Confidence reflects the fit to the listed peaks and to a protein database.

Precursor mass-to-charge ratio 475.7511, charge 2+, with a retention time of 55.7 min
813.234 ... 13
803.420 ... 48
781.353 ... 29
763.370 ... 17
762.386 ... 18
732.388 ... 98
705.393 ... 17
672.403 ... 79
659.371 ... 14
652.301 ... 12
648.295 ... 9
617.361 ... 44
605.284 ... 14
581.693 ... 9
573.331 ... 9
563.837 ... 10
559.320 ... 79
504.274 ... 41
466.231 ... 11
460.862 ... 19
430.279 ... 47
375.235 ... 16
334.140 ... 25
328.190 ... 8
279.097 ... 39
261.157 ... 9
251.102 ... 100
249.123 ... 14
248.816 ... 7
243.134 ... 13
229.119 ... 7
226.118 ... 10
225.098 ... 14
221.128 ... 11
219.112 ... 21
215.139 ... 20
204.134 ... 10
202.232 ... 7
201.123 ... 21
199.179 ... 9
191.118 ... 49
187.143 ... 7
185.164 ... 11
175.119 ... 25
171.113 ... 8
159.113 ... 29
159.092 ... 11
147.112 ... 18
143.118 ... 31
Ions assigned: 175.119 -> y1 +R, 375.235 -> y3 +LS, 504.274 -> y4 +E, 617.361 -> y5 +I, 732.388 -> y6 +D, 803.420 -> y7 +A, 219.112 -> b2 +FA, 334.140 -> b3 +D, 191.118 -> a2
What it could be:
- FADIELSR | favoured
- FADIEISR | outside chance
The sequence fits with Ile and with Leu.
Precursor neutral mass: 949.488 Da

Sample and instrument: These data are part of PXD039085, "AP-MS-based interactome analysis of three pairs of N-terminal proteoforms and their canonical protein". Organism of origin: Homo sapiens. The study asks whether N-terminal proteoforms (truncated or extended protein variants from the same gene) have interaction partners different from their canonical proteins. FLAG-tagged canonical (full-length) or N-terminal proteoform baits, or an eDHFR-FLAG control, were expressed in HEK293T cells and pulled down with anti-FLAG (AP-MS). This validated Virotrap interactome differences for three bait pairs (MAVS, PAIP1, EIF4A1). Experimental condition: strain: HEK293T; material: cells (anti-FLAG pull-down from lysate); treatment: bait PAIP1-FLAG canonical (full-length). The digestion used trypsin. Mass spectrometer Q Exactive HF, fragmentation HCD.